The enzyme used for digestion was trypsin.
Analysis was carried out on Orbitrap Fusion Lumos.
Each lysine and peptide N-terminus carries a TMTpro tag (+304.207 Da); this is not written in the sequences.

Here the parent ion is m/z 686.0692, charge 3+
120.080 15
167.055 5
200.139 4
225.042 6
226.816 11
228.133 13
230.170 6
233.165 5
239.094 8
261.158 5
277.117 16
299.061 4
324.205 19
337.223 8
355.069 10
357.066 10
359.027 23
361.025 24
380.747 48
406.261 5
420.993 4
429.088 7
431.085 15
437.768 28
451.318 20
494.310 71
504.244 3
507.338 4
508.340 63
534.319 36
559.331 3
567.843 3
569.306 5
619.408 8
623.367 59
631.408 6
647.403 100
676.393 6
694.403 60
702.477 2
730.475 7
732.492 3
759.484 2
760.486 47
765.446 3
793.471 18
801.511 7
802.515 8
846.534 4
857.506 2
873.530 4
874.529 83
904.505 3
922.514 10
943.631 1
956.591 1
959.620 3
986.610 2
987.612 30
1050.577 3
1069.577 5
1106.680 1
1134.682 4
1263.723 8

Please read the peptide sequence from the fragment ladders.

The precursor ion at m/z 686.0692 carries charge 3+, so its neutral mass is 2055.186 Da.

y ladder as read from the C-terminus, with water plus a proton (19.018) as the base:
y1 451.318: +432.300 = K(+304.21)
y2 508.340: +57.022 = G
y3 623.367: +115.027 = D
y4 694.403: +71.036 = A
y5 793.471: +99.068 = V
y6 922.514: +129.043 = E
y7 1069.577: +147.063 = F
Spacing between the final y ion and MH+: 986.62 = an open gap

b series from the N-terminal end, starting value H+ (1.007):
b1 406.261: +405.254 = T with the terminal +304.21
b2 534.319: +128.058 = Q
b3 647.403: +113.084 = L/I
b4 760.486: +113.083 = L/I
b5 874.529: +114.043 = N
b6 987.612: +113.083 = L/I
b7 1134.682: +147.070 = F
b8 1263.723: +129.041 = E

Answer: the peptide is TQLINLFEVADGK, with calculated mass 2055.186 Da. Caveat: nothing in these steps tells L from I.

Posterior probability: 99%
What each peak is:
- y(1), 451.318
- y(2), 508.340
- y(3), 623.367
- y(4), 694.403
- y(5), 793.471
- y(6), 922.514
- y(7), 1069.577
- b(1), 406.261
- b(2), 534.319
- b(3), 647.403
- b(4), 760.486
- b(5), 874.529
- b(6), 987.612
- b(7), 1134.682
- b(8), 1263.723
- y(4)-18, 676.393
- y(6)-18, 904.505
- b(5)-17, 857.506
- a(3), 619.408
- a(4), 732.492
- a(5), 846.534
- a(6), 959.620
- a(7), 1106.680
- IN-28 internal, 200.139
- IN internal, 228.133
- LF-28 internal, 233.165
- LF internal, 261.158
- FE internal, 277.117
- NLFE internal, 504.244
- imm F, 120.080